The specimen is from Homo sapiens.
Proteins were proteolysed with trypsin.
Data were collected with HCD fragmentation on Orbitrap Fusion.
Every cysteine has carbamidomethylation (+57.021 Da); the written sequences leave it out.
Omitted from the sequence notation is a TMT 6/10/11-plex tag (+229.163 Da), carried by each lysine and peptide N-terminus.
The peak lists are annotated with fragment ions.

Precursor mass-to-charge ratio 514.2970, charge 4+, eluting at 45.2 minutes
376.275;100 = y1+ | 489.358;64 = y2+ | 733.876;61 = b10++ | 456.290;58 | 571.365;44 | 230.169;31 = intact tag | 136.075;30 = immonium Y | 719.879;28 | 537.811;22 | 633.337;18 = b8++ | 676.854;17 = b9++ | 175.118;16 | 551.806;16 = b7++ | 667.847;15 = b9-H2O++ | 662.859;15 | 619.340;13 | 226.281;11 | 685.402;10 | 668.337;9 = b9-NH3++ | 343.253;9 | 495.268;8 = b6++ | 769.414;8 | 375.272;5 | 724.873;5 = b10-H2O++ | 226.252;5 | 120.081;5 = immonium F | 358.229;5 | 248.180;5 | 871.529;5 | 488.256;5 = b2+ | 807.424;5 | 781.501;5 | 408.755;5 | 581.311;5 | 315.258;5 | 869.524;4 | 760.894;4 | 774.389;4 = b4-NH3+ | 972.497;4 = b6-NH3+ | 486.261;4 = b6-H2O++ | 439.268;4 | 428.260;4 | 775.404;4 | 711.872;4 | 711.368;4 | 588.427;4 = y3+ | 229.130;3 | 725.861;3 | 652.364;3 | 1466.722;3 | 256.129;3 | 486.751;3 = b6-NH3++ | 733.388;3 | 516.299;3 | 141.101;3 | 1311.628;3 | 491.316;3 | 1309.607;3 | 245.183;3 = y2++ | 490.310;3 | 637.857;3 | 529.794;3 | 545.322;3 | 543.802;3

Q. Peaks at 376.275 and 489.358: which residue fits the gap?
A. Spacing 113.083 -> leucine or isoleucine (L/I), residue mass 113.084.

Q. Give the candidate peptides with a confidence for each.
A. EEFRPTIYSNVIK, probability 99%

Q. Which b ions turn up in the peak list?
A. b2, b6, b7, b8, b9 and b10.

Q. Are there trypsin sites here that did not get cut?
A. Zero missed sites.